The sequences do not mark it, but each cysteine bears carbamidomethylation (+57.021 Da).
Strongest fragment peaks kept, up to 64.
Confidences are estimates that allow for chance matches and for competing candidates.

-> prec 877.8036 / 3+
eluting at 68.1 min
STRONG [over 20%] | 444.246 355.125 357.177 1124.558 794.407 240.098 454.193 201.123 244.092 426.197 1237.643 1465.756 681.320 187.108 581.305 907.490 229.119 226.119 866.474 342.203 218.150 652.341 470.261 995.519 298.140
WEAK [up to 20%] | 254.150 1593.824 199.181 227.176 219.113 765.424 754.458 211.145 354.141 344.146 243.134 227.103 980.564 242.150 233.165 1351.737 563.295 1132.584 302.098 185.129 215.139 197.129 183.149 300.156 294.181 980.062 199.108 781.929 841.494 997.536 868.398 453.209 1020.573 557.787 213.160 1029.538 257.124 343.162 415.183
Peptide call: QQDVEVLLLQDLLEETLAHPEAK
Reliability: near certain
Not ruled out: none in contention
Molecular formula: C116H191N29O40; Calculated monoisotopic mass: 2630.3803 Da; Precursor error: +3.3 ppm; Cleavages seen: 12 of 22; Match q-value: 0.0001; From protein: Arginine deiminase (arcA, B6EMS7); Protein positions: 60-82; Organism: Aliivibrio salmonicida; Residues whose order the peaks leave open: D3-L9, D11-L12, P20-E21, A22-K23
Fragment assignments: 185.129 (internal LA), 197.129 (internal TL-18), 199.108 (internal PE-28), 199.181 (internal LL-28), 201.123 (y_2-17), 213.160 (internal VL), 215.139 (internal TL), 218.150 (y_2), 227.103 (internal PE), 227.176 (internal LL), 229.119 (internal VE), 240.098 (b_2-17), 242.150 (internal LQ), 243.134 (internal LE), 244.092 (internal QD), 257.124 (b_2), 298.140 (internal PEA), 342.203 (internal EVL), 343.162 (internal QDV), 344.146 (internal DVE), 354.141 (b_3-18), 355.125 (b_3-17), 357.177 (internal LQD), 444.246 (y_4), 453.209 (b_4-18), 454.193 (b_4-17), 470.261 (internal LLQD), 563.295 (y_5-18), 581.305 (y_5), 652.341 (y_6), 681.320 (b_6-18), 765.424 (y_7), 794.407 (b_7-18), 866.474 (y_8), 907.490 (b_8-18), 995.519 (y_9), 1020.573 (b_9-18), 1124.558 (y_10), 1237.643 (y_11), 1465.756 (y_13), 1593.824 (y_14)

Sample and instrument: The sample derives from Aliivibrio salmonicida LFI1238. Conditions of this sample: strain: LFI1238; medium: minimal medium with 1% beta-chitin as sole carbon source; time: mid-exponential phase. Proteins were cut into peptides with trypsin. Acquisition details: instrument Q Exactive, fragmentation HCD.